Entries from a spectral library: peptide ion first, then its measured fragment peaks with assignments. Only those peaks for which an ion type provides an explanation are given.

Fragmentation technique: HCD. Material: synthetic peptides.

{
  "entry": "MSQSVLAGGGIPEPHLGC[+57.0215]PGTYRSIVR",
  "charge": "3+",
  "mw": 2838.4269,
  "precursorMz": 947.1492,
  "mass_to_charge": [101.070,110.070,136.075,155.080,175.119,198.086,216.096,219.079,227.102,235.117,282.180,285.119,300.190,303.128,329.126,347.137,416.156,434.168,515.229,633.319,689.865,798.412,806.923,911.453,919.969,1005.025,1031.553,1033.533,1053.534,1062.048,1089.054,1097.561,1145.591,1154.111,1203.633,1247.151,1248.620,1361.709,1821.894],
  "y": [10,13,8,7,38,12,14,23,10,15,8,19,8,9,20,9,28,12,13,11,8,23,98,15,80,10,12,30,19,85,10,88,12,100,19,15,13,9,8],
  "ion": ["Imm-Q","Imm-H","Imm-Y","int. PG","y1","int. SQ-H2O","int. SQ","b2","int. PE","int. PH","int. SVL-H2O","int. SQS-H2O","int. SVL","int. SQS","b3-H2O","b3","b4-H2O","b4","b5-H2O","y11²⁺","y12²⁺","y14-NH3²⁺","y14²⁺","y16-NH3²⁺","y16²⁺","y18²⁺","y9-NH3","y19²⁺","y20-NH3²⁺","y20²⁺","y21-NH3²⁺","y21²⁺","y22-NH3²⁺","y22²⁺","y23²⁺","y24²⁺","y11-NH3","y12-NH3","y16-NH3"]
}
Confidence: very strong, 99%

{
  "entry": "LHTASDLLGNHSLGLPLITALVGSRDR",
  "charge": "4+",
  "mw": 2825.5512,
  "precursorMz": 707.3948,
  "mass_to_charge": [110.071,171.113,175.119,183.149,201.123,211.144,223.155,239.114,251.150,352.198,375.151,573.269,602.355,625.290,649.383,659.377,672.336,679.124,679.371,689.373,697.067,702.895,703.142,703.393,734.438,765.409,790.977,802.116,802.453,825.797,834.496,859.479,903.025,960.053,988.555,1045.100],
  "y": [47,6,29,9,8,10,22,7,100,14,8,7,11,7,28,7,6,15,21,7,7,16,22,21,32,7,32,6,15,17,58,42,12,8,23,7],
  "ion": ["Imm-H","int. LG","y1","int. LP-CO","int. SL","int. LP","a2","int. HT","b2","b3","int. TASD","y5-NH3","y17³⁺","b6","y12²⁺","y19³⁺","y6-NH3","y26⁴⁺","y26⁴⁺ 13C","y6","y20³⁺","prec-H2O⁴⁺","prec-NH3⁴⁺","prec-NH3⁴⁺ 13C","y14²⁺","b15²⁺","y15²⁺","y23³⁺","y7","y24³⁺","y16²⁺","y25³⁺","y17²⁺","y18²⁺","y19²⁺","y20²⁺"]
}
Confidence: very strong, 99%